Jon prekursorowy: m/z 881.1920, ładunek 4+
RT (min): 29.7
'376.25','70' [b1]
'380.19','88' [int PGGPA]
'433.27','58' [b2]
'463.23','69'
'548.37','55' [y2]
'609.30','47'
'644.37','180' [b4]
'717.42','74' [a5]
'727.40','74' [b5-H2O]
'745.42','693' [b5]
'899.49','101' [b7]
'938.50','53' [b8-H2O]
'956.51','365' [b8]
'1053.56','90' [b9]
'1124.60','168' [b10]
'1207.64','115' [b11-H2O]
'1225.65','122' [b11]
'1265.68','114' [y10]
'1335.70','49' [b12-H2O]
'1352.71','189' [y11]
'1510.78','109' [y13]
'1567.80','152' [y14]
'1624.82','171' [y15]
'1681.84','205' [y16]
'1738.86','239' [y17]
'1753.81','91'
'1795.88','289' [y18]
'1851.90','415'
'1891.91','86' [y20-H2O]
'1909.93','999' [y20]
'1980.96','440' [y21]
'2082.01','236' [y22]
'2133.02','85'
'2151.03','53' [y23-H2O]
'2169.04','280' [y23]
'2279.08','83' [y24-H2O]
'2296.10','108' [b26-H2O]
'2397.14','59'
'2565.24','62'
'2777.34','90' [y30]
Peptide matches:
* (tmtpro)-AGPNTPGGPATQSTAGGGGGGGGTSGSGSSGERPK(tmtpro) - very high
Mods: a TMTpro tag on the N-terminus and a TMTpro tag on K35 | Chemical formula: C130[13C]14H235N43[15N]4O55 | Precursor mass error: +0.0 ppm | Bond coverage: 22 of 34 | Source protein: Kinesin-like protein KIF3C (Kif3c, O55165) | Position in protein: 256-290 | Species: Rattus norvegicus

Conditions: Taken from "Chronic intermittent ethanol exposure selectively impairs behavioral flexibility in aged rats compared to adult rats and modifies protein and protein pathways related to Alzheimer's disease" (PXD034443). This one is from Rattus norvegicus. The sample: material: hippocampus; time: young adult (8 weeks old at start); tmt mix: ethanol gavage and water gavage rats; fraction: 22. The protease here was trypsin. The measurements were made on Q Exactive HF.